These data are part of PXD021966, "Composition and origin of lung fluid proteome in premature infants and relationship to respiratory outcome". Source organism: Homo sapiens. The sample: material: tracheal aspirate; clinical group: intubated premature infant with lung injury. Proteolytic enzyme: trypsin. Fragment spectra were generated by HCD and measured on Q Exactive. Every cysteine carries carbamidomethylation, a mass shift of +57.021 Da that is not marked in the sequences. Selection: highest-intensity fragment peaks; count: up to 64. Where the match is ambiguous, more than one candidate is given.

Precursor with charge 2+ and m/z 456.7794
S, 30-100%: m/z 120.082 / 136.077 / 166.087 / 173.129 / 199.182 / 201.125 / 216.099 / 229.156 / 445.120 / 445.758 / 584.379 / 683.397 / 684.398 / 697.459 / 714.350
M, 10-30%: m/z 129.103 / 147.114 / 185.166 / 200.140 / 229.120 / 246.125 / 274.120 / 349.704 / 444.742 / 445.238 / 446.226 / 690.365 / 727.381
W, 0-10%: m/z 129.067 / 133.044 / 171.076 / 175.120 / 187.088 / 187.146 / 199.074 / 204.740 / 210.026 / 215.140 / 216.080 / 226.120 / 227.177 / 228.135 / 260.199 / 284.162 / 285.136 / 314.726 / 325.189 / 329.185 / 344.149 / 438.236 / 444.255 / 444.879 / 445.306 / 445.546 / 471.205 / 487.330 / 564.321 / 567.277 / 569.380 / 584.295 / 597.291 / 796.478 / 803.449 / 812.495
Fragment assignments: 147.11 y1 +K | 260.20 y2 +I | 487.33 y4 +QV | 584.38 y5 +P | 697.46 y6 +L | 216.10 b2 +TN | 329.19 b3 +L | 129.10 y1-H2O | 199.07 b2-NH3
Sequences that fit:
* TNLPQVIK 0.98
Mass error: +0.3 ppm
Backbone bonds with an ion: 5 of 7
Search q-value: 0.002
Protein match: Complement component C7 (C7, P10643)
Organism: Homo sapiens
Neutral mass: 911.544 Da
Peptide ends: one end was not made by the enzyme